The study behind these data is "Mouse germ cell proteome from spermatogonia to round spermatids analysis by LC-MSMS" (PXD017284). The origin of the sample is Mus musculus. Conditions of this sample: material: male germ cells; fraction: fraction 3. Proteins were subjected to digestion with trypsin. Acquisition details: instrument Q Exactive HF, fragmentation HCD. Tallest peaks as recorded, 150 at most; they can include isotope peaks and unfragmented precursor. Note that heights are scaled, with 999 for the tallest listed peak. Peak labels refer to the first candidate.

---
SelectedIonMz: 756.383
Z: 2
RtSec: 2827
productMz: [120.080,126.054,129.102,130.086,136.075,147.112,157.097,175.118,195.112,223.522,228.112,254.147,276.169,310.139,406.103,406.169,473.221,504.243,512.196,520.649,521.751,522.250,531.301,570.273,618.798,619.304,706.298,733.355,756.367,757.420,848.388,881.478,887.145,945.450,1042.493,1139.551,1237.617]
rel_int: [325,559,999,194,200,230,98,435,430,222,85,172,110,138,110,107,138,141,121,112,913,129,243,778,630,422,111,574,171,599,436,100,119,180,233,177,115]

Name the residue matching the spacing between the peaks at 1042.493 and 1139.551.
gap=97.058; residue=proline (P); residue mass=97.053

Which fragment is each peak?
immonium F = 120.080, y1 = 175.118, internal-PP = 195.112, b2 = 276.169, internal-PPN[Deamidated] = 310.139, y8++ = 473.221, internal-PPPPN[Deamidated] = 504.243, internal-PPN[Deamidated]SD = 512.196, y9++ = 521.751, y9++ isotope = 522.250, y4 = 531.301, y10++ = 570.273, y11++ = 618.798, y11++ isotope = 619.304, y6 = 733.355, y7 = 848.388, y8 = 945.450, y9 = 1042.493, y10 = 1139.551

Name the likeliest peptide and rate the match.
FKPPPPN[Deamidated]SDIGWR - 0.98

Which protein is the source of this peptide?
Glutamate--cysteine ligase catalytic subunit (Gclc, P97494), residues 411 to 423.

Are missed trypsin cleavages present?
Zero.

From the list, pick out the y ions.
y1, y4, y6, y7, y8, y9, y10 and y11.